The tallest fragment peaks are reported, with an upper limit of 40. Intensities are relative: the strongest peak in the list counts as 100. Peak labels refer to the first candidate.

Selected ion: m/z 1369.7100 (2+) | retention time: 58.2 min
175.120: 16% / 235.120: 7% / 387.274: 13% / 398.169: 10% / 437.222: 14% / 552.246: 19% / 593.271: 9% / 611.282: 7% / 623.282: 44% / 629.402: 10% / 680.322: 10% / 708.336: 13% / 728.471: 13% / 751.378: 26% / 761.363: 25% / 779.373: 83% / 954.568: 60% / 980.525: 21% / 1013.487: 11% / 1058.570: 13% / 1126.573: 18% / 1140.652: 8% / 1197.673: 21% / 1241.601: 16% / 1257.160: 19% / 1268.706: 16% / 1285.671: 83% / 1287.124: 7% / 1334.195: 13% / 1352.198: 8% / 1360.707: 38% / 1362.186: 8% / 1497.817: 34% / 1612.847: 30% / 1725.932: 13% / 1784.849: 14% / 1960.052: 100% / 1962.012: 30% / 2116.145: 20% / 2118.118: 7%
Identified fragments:
- y1 +R, 175.120
- y3 +LV, 387.274
- y5 +LE, 629.402
- y6 +V, 728.471
- y8 +PE, 954.568
- y9 +W, 1140.652
- y10 +G, 1197.673
- y11 +A, 1268.706
- y13 +TQ, 1497.817
- y14 +D, 1612.847
- y15 +I, 1725.932
- y17 +PH, 1960.052
- y17(2+), 980.525
- y19 +GV, 2116.145
- y19(2+), 1058.570
- y24(2+), 1257.160
- y25(2+) +G, 1285.671
- y26(2+) +P, 1334.195
- b6, 437.222
- b8 +AD, 623.282
- b10 +GV, 779.373
- b12 +PH, 1013.487
- b13 +I, 1126.573
- b14 +D, 1241.601
- b19, 1784.849
- b10-18, 761.363
- a10, 751.378
- p-18(2+), 1360.707
- internal PH, 235.120
- internal PGGAD, 398.169
Likeliest peptide: APGPGGADGVPHIDTQAGWPEVLELVR - 99%
Modifications: none; Molecular formula: C122H188N34O38; Calculated monoisotopic mass: 2737.3824 Da; Error: +8.4 ppm; Explained intensity: 87%; Bonds covered: 17 of 26; Source protein: Myosin light chain kinase 3 (MYLK3, Q32MK0); Species: Homo sapiens; Observed mass: 2737.405 Da; Stretches of unproven order: P4-G6, A7-D8, G9-V10, P11-H12, T15-Q16, P20-E21, L23-E24, L25-V26

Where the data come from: Species of origin: Homo sapiens. The protease used was trypsin. Ions fragmented via HCD.